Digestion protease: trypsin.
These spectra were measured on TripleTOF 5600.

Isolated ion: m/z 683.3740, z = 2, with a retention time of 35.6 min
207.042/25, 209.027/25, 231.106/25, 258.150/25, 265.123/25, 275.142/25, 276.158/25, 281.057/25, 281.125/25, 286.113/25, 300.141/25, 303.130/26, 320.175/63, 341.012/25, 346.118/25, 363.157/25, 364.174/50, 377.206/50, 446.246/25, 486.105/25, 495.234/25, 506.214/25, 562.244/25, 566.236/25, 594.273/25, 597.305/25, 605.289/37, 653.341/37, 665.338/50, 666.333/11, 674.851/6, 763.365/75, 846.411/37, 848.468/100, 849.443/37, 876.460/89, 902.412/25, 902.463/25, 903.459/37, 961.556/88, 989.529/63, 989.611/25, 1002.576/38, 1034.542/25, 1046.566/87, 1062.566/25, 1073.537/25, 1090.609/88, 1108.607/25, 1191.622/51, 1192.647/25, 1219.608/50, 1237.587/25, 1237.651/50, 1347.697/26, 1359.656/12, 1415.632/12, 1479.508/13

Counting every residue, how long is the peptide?
Length: 12 residues.

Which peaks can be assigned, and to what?
- y2, 276.158
- y3, 377.206
- y10, 1046.566
- b2, 320.175
- b7, 763.365
- b8, 876.460
- b9, 989.529
- b10, 1090.609
- b11, 1219.608
- y2-H2O, 258.150
- a8, 848.468
- parent-NH3(2+), 674.851

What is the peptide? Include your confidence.
YRPGTTSILTEK (0.99)

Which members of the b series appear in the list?
b2, b7, b8, b9, b10 and b11.

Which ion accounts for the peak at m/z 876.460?
m/z 876.460 is labelled b8, which refers to the first 8 residues (YRPGTTSI), charge 1+.

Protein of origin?
Proteasome subunit beta (PSMB10(b), Q5FBT5), residues 247 to 258 (shared; other genes: 4).